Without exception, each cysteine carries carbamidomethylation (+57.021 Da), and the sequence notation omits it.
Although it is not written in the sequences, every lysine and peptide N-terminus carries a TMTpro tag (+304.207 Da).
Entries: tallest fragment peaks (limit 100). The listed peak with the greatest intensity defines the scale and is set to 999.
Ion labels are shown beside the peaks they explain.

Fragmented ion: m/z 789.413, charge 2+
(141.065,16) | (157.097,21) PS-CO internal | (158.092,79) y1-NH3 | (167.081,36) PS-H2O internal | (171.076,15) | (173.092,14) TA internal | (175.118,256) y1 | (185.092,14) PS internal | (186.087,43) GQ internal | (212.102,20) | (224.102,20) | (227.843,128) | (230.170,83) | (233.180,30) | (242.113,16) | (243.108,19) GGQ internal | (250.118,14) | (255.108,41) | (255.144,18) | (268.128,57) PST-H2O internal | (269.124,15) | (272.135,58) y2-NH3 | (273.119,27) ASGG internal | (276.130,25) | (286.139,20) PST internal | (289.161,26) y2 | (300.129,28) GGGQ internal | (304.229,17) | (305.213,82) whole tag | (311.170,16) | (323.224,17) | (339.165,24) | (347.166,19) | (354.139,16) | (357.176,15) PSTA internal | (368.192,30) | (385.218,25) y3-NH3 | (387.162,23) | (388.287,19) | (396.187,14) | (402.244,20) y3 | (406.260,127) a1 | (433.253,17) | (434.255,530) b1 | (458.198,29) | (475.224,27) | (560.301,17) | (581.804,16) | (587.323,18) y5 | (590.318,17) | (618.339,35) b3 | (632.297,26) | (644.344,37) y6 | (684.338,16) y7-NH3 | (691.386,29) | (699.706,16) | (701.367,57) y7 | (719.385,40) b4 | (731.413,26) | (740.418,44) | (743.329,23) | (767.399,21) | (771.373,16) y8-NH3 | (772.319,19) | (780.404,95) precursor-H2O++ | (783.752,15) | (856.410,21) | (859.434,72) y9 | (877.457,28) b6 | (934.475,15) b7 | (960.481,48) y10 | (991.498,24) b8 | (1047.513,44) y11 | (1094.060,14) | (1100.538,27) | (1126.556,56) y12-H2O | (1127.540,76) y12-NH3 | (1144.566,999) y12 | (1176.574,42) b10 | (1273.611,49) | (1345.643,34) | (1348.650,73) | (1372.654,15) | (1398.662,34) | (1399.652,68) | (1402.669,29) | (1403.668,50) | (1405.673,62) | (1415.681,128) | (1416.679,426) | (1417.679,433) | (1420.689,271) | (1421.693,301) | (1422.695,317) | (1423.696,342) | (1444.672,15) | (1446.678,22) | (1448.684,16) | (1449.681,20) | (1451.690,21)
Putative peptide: EPSTASGGGQLNR
Confidence: firm, 99%
Not ruled out: none in contention
Elemental formula: C58[13C]7H109N19[15N]2O24
Matched intensity: 46%
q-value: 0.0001
Protein's organism: Homo sapiens
Measured neutral mass: 1576.811 Da
Order not shown by the fragments: A5-S6, G9-Q10

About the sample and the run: Species of origin: Homo sapiens. Experimental condition: method: TMTpro 18-plex, Orbitrap HCD MS2. Digest: trypsin. For these spectra the fragmentation method was HCD.